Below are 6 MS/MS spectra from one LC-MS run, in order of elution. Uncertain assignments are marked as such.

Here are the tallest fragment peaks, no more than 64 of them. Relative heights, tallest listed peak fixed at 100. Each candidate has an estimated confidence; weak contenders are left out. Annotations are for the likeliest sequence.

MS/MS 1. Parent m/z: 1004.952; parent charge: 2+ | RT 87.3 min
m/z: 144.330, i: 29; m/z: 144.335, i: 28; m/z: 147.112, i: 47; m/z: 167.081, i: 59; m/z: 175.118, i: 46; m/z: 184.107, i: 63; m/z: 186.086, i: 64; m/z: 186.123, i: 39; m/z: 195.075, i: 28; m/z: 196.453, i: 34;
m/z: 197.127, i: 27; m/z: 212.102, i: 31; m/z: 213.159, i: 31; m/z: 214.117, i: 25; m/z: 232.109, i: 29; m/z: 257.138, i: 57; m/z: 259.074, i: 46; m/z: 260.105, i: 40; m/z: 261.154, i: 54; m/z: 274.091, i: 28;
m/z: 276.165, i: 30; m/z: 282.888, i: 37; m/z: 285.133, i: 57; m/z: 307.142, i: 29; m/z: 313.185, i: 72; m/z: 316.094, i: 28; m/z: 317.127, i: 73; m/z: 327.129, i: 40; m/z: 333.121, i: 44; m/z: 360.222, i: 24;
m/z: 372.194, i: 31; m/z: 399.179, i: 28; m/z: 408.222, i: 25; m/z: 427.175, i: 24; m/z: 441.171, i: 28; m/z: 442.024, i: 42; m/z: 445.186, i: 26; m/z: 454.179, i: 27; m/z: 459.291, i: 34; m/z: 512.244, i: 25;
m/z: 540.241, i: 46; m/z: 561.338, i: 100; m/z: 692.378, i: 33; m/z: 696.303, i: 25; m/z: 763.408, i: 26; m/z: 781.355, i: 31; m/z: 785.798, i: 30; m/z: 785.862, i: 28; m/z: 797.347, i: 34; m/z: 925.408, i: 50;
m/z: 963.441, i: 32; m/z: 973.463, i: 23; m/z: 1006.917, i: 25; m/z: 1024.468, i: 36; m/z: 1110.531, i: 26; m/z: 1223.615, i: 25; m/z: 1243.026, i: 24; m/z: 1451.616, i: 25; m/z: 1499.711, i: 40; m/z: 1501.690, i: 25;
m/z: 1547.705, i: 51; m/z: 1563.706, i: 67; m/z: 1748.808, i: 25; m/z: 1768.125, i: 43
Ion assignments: 147.112 [y1]; 232.109 [a2]; 260.105 [b2]; 307.142 [y2]; 313.185 [int NVV]; 317.127 [b3]; 327.129 [int PND]; 427.175 [b4-H2O]; 441.171 [int PNDN]; 445.186 [b4]; 454.179 [y3]; 540.241 [int PNDNV]; 696.303 [y5]; 797.347 [y6]; 925.408 [y7]; 1024.468 [y8]; 1499.711 [y13-CH4SO]; 1563.706 [y13]
Proposed peptides:
- QMGQPNDNVVQTLEM[Oxidation]C[Carbamidomethyl]K picked at isotope +1, confident, 98%

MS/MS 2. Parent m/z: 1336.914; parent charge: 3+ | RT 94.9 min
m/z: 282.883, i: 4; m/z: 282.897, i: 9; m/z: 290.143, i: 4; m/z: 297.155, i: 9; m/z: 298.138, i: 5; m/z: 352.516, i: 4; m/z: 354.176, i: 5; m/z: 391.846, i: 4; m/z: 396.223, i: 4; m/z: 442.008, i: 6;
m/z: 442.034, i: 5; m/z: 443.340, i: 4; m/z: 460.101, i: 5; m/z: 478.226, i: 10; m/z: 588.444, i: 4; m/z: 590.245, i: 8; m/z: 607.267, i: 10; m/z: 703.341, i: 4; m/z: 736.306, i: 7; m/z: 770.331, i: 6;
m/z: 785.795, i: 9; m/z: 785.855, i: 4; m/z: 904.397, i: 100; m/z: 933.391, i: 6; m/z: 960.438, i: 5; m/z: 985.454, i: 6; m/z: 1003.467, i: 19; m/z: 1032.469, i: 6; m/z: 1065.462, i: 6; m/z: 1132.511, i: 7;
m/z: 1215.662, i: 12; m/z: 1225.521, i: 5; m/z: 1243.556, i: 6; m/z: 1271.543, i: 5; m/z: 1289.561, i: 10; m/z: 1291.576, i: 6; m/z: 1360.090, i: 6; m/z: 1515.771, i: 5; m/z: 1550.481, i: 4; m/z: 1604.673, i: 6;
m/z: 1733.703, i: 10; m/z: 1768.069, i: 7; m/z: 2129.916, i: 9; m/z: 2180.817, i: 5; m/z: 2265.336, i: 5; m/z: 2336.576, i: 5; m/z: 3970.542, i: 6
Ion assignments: 290.143 [y2]; 298.138 [int EAP]; 354.176 [int PAAN]; 478.226 [y4]; 590.245 [y5-NH3]; 607.267 [y5]; 736.306 [y6]; 770.331 [b8]; 904.397 [y8]; 933.391 [b9]; 985.454 [y9-H2O]; 1003.467 [y9]; 1032.469 [b10]; 1065.462 [y19^2+]; 1132.511 [y10]; 1271.543 [b12-H2O]; 1289.561 [b12]; 1360.090 [y24^2+]; 1604.673 [y14]; 1733.703 [y15]; 2129.916 [y19]
Proposed peptides:
- EEAPAANSYVQEPAYEEPAQ[Deamidated]VEENNDEVPAEETSDR picked at isotope +1, likely, 80%
- EEAPAANSYVQEPAYEEPAQVEENNDEVPAEETSDR picked at isotope +2, unlikely, 5%
A deamidated peptide is hard to tell from a heavier isotope of the unmodified one.

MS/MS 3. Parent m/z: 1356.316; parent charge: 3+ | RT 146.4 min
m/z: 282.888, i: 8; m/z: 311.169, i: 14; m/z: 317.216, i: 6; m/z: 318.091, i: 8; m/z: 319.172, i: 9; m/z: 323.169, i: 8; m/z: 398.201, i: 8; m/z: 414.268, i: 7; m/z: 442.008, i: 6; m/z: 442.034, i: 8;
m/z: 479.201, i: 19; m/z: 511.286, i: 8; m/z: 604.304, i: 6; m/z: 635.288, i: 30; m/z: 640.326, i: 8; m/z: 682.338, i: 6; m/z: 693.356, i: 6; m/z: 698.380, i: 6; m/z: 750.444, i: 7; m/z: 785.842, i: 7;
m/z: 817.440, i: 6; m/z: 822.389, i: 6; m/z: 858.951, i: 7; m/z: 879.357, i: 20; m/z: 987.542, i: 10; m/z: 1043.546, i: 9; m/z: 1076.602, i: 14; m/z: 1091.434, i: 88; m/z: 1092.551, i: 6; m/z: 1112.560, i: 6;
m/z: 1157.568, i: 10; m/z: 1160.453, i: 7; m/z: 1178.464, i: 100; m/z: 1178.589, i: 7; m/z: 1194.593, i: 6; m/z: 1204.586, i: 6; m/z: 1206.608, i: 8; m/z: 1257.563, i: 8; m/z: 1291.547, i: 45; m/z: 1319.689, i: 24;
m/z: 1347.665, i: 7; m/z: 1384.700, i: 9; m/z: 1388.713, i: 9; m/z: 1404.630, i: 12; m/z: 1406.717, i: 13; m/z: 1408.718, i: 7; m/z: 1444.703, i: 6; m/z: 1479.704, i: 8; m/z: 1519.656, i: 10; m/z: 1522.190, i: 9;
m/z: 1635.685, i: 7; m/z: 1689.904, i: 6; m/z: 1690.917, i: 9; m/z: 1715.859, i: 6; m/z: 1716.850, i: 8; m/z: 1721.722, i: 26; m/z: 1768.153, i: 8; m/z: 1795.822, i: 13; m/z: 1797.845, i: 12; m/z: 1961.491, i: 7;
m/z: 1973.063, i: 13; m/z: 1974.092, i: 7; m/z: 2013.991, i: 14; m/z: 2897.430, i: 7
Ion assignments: 311.169 [int PNV]; 318.091 [int SDD]; 319.172 [y3]; 398.201 [int SPNV]; 479.201 [y4]; 635.288 [y6]; 682.338 [int PNVLEE]; 698.380 [b7-H2O]; 817.440 [b8]; 879.357 [y8]; 1091.434 [y10]; 1160.453 [y11-H2O]; 1178.464 [y11]; 1206.608 [b11]; 1291.547 [y12]; 1319.689 [b12]; 1388.713 [b13-H2O]; 1404.630 [y13]; 1406.717 [b13]; 1519.656 [y14]; 1721.722 [y16]
Proposed peptides:
- YLPVGSVTFQNISPNVLEESAVSDDILSPDEDGVC[Carbamidomethyl]SGR picked at isotope +1, probable, 90%

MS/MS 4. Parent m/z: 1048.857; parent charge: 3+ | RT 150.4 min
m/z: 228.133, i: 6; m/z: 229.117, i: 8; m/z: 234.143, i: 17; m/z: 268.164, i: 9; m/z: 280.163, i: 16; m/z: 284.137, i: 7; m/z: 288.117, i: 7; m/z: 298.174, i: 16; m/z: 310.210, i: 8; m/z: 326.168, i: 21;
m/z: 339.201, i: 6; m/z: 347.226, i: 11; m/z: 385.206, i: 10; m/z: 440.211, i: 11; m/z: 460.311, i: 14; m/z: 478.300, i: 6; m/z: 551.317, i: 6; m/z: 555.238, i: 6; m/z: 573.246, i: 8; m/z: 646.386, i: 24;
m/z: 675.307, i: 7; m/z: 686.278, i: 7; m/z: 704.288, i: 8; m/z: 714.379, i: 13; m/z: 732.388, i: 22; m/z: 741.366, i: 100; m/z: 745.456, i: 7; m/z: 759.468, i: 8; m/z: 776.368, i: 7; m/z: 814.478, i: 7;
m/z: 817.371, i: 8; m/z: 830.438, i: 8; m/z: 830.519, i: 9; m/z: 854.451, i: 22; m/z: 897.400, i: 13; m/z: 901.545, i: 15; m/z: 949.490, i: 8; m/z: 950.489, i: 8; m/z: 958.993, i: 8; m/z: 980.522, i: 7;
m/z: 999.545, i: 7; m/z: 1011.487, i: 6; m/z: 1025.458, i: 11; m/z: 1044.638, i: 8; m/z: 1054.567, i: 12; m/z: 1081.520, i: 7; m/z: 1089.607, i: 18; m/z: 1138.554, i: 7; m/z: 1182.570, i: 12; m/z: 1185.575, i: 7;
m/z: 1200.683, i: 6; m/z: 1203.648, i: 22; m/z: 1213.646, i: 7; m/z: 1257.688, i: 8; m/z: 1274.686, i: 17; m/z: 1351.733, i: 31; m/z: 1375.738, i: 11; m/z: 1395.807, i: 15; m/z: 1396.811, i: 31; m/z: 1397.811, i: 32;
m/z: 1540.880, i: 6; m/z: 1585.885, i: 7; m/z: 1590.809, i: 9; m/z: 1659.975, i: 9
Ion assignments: 234.143 [y2]; 288.117 [int SEA]; 347.226 [y3]; 460.311 [y4]; 573.246 [b6-H2O]; 646.386 [y5]; 704.288 [b7-H2O]; 759.468 [y6]; 817.371 [b8-H2O]; 901.545 [y8]; 1089.607 [y10]; 1203.648 [y11]; 1274.686 [y12]; 1375.738 [y13]; 1590.809 [y15]
Proposed peptides:
- TTSEATMLETFP[Oxidation]DINTTANGMAALWLLSK picked at isotope +1, likely, 75%
- TTSEATM[Oxidation]LETFPDINTTANGMAALWLLSK picked at isotope +1, unlikely, 10%
Positional isomers that this scan does not fully resolve.

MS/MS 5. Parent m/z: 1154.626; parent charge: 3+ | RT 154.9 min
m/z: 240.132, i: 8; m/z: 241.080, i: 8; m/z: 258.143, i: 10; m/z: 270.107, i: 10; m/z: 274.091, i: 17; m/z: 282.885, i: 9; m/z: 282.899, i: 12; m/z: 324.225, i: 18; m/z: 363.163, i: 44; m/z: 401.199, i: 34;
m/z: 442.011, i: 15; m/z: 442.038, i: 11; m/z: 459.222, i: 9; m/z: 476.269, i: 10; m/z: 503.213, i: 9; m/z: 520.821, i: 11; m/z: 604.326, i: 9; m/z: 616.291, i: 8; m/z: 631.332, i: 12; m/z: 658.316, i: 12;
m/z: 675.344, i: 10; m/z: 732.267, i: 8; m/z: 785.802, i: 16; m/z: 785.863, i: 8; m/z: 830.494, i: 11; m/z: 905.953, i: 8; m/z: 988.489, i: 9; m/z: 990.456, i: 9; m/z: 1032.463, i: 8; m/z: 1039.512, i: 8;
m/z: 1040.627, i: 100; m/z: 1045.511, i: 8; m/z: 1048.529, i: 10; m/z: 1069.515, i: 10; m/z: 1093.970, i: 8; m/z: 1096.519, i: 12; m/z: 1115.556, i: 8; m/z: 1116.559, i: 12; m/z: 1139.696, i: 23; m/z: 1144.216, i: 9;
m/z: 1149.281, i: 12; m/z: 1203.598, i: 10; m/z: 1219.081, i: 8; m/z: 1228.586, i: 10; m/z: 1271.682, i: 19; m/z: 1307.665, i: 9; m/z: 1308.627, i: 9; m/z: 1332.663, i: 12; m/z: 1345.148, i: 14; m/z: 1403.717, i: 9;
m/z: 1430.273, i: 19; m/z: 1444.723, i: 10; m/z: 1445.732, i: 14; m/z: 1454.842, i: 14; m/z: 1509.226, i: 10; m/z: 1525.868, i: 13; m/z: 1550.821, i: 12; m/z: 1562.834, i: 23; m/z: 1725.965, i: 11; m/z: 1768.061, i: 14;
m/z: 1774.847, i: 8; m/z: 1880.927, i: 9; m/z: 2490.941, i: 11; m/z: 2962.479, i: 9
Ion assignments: 258.143 [y2-H2O]; 324.225 [int PLL]; 363.163 [b3]; 401.199 [int DTLA]; 459.222 [b4-NH3]; 476.269 [y4]; 520.821 [y9^2+]; 604.326 [y5]; 658.316 [b6-NH3]; 675.344 [b6]; 830.494 [y7]; 1040.627 [y9]; 1096.519 [b21-NH3^2+]; 1139.696 [y10]; 1271.682 [y24^2+]; 1307.665 [b25-NH3^2+]; 1332.663 [b12-H2O]; 1454.842 [y13]; 1525.868 [y14]
Proposed peptides:
- QAYLQAMLGAFRGDTLAQASDLVPLLLQTVEK picked at isotope +1, probable, 90%

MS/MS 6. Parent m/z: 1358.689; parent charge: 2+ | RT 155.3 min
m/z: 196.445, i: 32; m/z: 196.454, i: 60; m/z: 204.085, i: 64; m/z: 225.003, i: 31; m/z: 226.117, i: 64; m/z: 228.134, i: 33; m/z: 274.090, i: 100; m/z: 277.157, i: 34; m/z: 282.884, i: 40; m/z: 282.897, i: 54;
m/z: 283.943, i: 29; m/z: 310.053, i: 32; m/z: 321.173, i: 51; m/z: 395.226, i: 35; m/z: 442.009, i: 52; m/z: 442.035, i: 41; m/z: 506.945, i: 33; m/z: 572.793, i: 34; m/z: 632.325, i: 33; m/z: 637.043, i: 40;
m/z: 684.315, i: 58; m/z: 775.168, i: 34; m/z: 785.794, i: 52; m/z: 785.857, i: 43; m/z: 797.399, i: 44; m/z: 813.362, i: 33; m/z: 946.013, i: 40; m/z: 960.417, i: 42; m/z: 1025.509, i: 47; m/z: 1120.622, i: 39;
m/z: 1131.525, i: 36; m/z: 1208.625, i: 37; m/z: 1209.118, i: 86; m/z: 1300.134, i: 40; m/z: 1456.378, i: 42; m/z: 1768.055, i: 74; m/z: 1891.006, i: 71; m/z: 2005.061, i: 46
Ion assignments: 321.173 [y3]; 684.315 [y6]; 797.399 [y7]; 946.013 [y17^2+]; 1025.509 [y9]; 1208.625 [y23^2+]; 1209.118 [y23^2+ 13C]; 1891.006 [y17]; 2005.061 [y19]
Proposed peptides:
- DPSPQGEGGPPLNLAFLDILSEFSSK picked at isotope +1, probable, 90%

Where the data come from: Species sampled: Sparus aurata. Experimental condition: material: skin mucus; treatment: hypoxia. enzyme=trypsin. The mass spectrometer was Q Exactive.